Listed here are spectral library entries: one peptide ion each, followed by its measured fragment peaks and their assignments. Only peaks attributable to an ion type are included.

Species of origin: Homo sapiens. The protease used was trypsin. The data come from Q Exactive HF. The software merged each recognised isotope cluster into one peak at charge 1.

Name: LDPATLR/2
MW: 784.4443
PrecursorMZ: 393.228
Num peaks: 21
155.081 2 internal AT-H2O
158.092 4 y1-NH3
169.097 8 internal PA
173.092 2 internal AT
175.119 22 y1
187.144 4 internal TL-CO
197.128 1 internal TL-H2O
201.123 15 a2
215.138 3 internal TL
229.118 8 b2
270.171 10 y5-H2O 2+
288.202 3 y2
372.226 1 y3-NH3
389.250 25 y3
442.274 4 y4-H2O
443.260 1 y4-NH3
460.287 44 y4
539.331 2 y5-H2O
540.312 4 y5-NH3
557.340 100 y5
672.365 4 y6
Estimated probability: 0.99

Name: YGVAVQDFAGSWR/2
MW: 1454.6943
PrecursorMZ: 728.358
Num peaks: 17
159.092 22 immonium W
175.119 27 y1
221.091 41 b2
228.134 21 internal GVA
320.160 42 b3
327.203 10 internal GVAV
363.203 8 a4
391.199 22 b4
505.249 15 y4
576.288 14 y5
723.355 50 y6
838.382 51 y7
948.436 7 y8-H2O
949.411 15 y8-NH3
966.443 100 y8
1065.510 64 y9
1136.544 64 y10
Estimated probability: 0.99

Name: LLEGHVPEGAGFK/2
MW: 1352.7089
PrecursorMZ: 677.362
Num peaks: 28
147.113 15 y1
186.087 4 internal GAG
199.180 23 a2
227.175 11 b2
294.185 3 y2
306.119 5 internal EGH-H2O
324.130 11 internal EGH
351.204 7 y3
355.162 3 internal PEGA
437.214 5 internal LEGH
471.250 3 y9 2+
479.262 13 y5
499.750 3 y10 2+
522.304 14 a5
550.300 14 b5
559.252 6 internal PEGAGF
564.273 4 y11 2+
608.303 4 y6
620.822 5 y12 2+
631.350 7 b6-H2O
649.369 11 b6
687.344 6 y7-H2O
705.355 100 y7
804.429 16 y8
1060.525 4 b11
1109.523 4 y11-H2O
1127.529 7 y11
1353.710 22 p
Estimated probability: 0.99